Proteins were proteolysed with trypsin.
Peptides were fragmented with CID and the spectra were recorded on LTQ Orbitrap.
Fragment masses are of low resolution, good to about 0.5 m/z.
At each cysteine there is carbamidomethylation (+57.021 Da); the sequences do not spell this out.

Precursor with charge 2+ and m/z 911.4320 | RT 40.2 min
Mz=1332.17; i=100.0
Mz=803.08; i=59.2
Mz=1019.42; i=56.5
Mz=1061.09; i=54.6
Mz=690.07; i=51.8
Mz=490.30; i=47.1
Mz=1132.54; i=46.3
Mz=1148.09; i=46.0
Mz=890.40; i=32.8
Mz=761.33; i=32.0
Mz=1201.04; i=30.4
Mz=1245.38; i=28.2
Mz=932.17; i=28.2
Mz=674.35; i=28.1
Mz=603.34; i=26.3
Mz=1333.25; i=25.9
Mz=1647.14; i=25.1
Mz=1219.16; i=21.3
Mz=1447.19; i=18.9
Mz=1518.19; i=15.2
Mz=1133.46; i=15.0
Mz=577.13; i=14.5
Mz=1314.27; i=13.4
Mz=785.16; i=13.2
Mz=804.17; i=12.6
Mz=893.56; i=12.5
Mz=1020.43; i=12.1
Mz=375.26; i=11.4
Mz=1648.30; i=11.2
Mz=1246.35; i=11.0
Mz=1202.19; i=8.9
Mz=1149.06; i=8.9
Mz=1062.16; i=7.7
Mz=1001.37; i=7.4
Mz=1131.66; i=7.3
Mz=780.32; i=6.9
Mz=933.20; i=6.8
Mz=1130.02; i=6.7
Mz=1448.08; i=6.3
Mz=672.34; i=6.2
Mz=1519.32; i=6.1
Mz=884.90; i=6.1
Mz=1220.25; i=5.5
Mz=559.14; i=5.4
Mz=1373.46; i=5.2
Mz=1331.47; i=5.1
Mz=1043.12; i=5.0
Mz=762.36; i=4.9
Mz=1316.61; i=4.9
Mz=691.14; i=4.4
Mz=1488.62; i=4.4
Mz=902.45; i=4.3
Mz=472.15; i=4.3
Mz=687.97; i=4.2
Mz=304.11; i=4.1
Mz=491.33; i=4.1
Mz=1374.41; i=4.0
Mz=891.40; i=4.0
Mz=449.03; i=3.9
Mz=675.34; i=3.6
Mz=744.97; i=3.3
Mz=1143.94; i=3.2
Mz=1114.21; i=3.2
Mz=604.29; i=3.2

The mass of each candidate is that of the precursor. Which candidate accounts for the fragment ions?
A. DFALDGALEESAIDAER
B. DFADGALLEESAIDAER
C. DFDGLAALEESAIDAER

B
Matched b and y ions per candidate: 21 for A, 25 for B and 18 for C.

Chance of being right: 99%
Peak labels: {"y2": 304.11, "y3": 375.26, "y4": 490.30, "y5": 603.34, "y6": 674.35, "y7": 761.33, "y8": 890.40, "y9": 1019.42, "y10": 1132.54, "y11": 1245.38, "y12": 1316.61, "y13": 1373.46, "y14": 1488.62, "y14++": 744.97, "y15++": 780.32, "b4": 449.03, "b6": 577.13, "b7": 690.07, "b8": 803.08, "b9": 932.17, "b10": 1061.09, "b11": 1148.09, "b12": 1219.16, "b13": 1332.17, "b14": 1447.19, "y4-H2O": 472.15, "y9-H2O": 1001.37, "y10-H2O": 1114.21, "b6-H2O": 559.14, "b8-H2O": 785.16, "b10-H2O": 1043.12, "b13-H2O": 1314.27, "y4 M+1": 491.33, "y5 M+1": 604.29, "y6 M+1": 675.34, "b7 M+1": 691.14, "y7 M+1": 762.36, "b8 M+1": 804.17, "y8 M+1": 891.40, "b9 M+1": 933.20, "y9 M+1": 1020.43, "b10 M+1": 1062.16, "y10 M+1": 1133.46, "b11 M+1": 1149.06, "b12 M+1": 1220.25, "y11 M+1": 1246.35, "b13 M+1": 1333.25, "y13 M+1": 1374.41, "b14 M+1": 1448.08}